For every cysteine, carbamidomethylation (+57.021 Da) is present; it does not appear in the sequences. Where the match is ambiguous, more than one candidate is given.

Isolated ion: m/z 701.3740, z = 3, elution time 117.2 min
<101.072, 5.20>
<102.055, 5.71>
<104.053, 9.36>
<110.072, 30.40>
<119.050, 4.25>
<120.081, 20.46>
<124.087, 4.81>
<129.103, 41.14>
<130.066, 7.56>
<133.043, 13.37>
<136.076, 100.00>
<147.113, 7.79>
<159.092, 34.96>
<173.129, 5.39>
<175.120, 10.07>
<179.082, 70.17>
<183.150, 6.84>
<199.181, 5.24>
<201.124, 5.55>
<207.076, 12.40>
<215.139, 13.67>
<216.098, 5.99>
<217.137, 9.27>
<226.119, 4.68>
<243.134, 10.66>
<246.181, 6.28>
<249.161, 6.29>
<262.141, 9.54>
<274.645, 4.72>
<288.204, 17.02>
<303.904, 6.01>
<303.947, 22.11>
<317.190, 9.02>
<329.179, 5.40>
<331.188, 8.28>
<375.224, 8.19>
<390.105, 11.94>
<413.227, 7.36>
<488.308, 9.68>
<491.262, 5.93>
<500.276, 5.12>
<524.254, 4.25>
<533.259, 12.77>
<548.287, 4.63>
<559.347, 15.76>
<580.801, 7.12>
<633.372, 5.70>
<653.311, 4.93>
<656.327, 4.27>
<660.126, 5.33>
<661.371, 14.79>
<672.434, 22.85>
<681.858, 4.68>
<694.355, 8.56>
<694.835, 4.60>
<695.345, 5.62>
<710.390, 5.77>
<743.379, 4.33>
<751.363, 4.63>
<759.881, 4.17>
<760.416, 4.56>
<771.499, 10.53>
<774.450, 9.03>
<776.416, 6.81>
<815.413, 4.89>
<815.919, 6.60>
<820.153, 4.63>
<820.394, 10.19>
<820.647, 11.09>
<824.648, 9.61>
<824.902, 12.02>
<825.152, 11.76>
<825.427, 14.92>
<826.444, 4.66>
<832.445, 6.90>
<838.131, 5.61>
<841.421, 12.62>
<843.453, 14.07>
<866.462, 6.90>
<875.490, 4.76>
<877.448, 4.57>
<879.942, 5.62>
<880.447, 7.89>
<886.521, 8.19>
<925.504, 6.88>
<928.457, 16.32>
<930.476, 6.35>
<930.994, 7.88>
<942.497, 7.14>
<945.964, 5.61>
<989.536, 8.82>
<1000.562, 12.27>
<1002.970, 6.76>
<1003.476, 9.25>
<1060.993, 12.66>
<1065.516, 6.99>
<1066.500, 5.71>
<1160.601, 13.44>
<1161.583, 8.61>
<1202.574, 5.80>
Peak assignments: 147.113 (y1); 262.141 (y2); 375.224 (y3); 488.308 (y4); 559.347 (y5); 672.434 (y6); 771.499 (y7); 886.521 (y8); 1000.562 (y9); 1160.601 (y10); 580.801 (y10++); 866.462 (y15++); 930.476 (y16++); 243.134 (b2); 500.276 (b4); 843.453 (b7); 942.497 (b8); 129.103 (y1-H2O); 825.427 (b7-H2O); 413.227 (b7-H2O++); 925.504 (b8-NH3); 215.139 (a2); 102.055 (immonium E); 133.043 (immonium C(cam))
Top hit: IEKELETVCNDVLALLDK (firm, 99%)
Formula: C91H156N22O32S
Calculated monoisotopic mass: 2101.0977 Da
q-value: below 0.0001
Species: Mus musculus

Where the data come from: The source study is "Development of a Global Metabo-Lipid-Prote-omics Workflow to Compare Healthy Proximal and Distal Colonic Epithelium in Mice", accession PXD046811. Biological source: Mus musculus. The sample: genotype: wild type; health: healthy. Protein digestion was performed with trypsin. These are HCD spectra acquired on Q Exactive HF-X.